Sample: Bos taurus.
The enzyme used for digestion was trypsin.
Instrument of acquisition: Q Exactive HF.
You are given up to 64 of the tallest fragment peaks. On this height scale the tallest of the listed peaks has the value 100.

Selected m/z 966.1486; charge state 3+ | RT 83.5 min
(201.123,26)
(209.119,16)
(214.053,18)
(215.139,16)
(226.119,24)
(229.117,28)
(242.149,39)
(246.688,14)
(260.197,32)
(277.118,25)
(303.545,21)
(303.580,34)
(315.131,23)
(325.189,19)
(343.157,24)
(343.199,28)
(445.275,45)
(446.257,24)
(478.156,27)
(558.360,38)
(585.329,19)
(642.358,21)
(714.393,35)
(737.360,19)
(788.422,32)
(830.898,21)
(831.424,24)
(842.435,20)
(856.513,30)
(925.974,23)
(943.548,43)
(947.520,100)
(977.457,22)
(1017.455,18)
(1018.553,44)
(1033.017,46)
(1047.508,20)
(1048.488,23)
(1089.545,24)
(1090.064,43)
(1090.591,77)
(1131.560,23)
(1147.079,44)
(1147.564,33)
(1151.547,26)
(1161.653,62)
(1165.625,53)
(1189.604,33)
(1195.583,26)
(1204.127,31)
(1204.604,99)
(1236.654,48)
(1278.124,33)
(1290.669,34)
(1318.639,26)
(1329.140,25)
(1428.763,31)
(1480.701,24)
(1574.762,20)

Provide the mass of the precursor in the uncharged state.
2895.424 Da, calculated as (m/z − 1.00728) × 3.

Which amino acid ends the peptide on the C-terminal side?
That is lysine (K).

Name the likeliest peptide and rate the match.
AGLTM[+15.9949]NDIDVFEFHEAFSGQILANLK
Confidence: 99%

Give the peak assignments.
260.197: y2; 445.275: y4; 558.360: y5; 856.513: y8; 943.548: y9; 1161.653: y11; 714.393: y13++; 925.974: y16++; 1033.017: y18++; 1089.545: y19++; 1147.079: y20++; 242.149: b3; 343.199: b4; 977.457: b17++; 1195.583: y21-NH3++; 325.189: b4-H2O; 343.157: int. NDI; 478.156: int. TM[+15.9949]ND

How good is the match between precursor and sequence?
Theory gives m/z 966.1444; the error is then +4.4 ppm.